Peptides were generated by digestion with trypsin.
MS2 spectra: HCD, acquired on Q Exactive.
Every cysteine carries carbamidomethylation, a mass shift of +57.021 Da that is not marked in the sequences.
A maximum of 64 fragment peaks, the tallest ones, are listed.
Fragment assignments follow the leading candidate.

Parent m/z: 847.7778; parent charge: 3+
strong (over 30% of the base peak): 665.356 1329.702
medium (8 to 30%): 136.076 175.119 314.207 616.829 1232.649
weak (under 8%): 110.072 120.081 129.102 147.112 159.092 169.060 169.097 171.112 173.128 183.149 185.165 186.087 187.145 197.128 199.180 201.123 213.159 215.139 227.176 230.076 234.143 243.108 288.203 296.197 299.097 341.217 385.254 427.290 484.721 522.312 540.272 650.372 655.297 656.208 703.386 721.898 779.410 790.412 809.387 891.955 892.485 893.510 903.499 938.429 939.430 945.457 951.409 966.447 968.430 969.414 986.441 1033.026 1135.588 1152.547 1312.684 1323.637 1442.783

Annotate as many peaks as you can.
175.119 -> y1 +R; 288.203 -> y2 +L; 385.254 -> y3 +P; 522.312 -> y4 +H; 650.372 -> y5 +Q; 779.410 -> y6 +E; 1135.588 -> y9 +GWL; 1232.649 -> y10 +P; 616.829 -> y10(2+); 1329.702 -> y11 +P; 665.356 -> y11(2+); 1442.783 -> y12 +L; 721.898 -> y12(2+); 186.087 -> b2 +AN; 986.441 -> b9; 1312.684 -> y11-NH3; 169.060 -> b2-NH3; 656.208 -> b6-NH3; 968.430 -> b9-H2O; 969.414 -> b9-NH3; 173.128 -> int. TV-CO; 185.165 -> int. VI-CO; 187.145 -> int. LT-CO; 197.128 -> int. LT-H2O; 199.180 -> int. IL-CO; 201.123 -> int. TV; 213.159 -> int. VI; 215.139 -> int. LT; 227.176 -> int. IL; 243.108 -> int. NQ; 296.197 -> int. LTV-H2O; 314.207 -> int. LTV; 427.290 -> int. LTVI; 110.072 -> immonium H; 159.092 -> immonium W

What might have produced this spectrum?
ANQDDELTVILPPGWLEQHPLR 0.99

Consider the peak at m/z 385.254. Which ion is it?
That peak, m/z 385.254, is y3: the last 3 residues (PLR), charge 1+.